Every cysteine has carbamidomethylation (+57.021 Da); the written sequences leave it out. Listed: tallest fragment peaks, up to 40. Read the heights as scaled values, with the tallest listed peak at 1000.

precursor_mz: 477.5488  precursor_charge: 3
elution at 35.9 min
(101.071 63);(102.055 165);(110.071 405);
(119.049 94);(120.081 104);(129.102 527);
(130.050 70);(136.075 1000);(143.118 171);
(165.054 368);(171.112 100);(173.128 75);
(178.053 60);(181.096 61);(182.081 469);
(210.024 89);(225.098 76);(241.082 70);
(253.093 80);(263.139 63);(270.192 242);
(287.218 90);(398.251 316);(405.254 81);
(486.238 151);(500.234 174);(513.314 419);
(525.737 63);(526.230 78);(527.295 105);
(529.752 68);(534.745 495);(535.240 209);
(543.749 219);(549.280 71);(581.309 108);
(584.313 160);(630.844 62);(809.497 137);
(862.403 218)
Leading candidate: RLQEGYDHSYY 0.99
Mods: none; Intensity explained: 58%; Bond coverage: 8 of 10; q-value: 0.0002; Protein match: S-formylglutathione hydrolase (ESD, P10768); Organism: Homo sapiens; Precursor neutral mass: 1429.625 Da
Peak identities: y1 at 182.081; b2 at 270.192; b3 at 398.251; b4 at 527.295; b5 at 584.313; b7 at 862.403; b8(2+) at 500.234; b9(2+) at 543.749; b9-H2O(2+) at 534.745; b9-NH3(2+) at 535.240; internal HS at 225.098; internal DH at 253.093; imm. Q at 101.071; imm. E at 102.055; imm. H at 110.071; imm. Y at 136.075

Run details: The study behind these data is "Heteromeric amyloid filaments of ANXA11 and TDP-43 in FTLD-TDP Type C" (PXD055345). The sample was taken from Homo sapiens. Sample details: material: prefrontal cortex, sarkosyl-insoluble filament extract; clinical group: FTLD-TDP type C; extract: sarkosyl-insoluble, chymotrypsin digest; fraction: 2. The proteins underwent chymotrypsin digestion. MS2 spectra: HCD, acquired on Q Exactive Plus.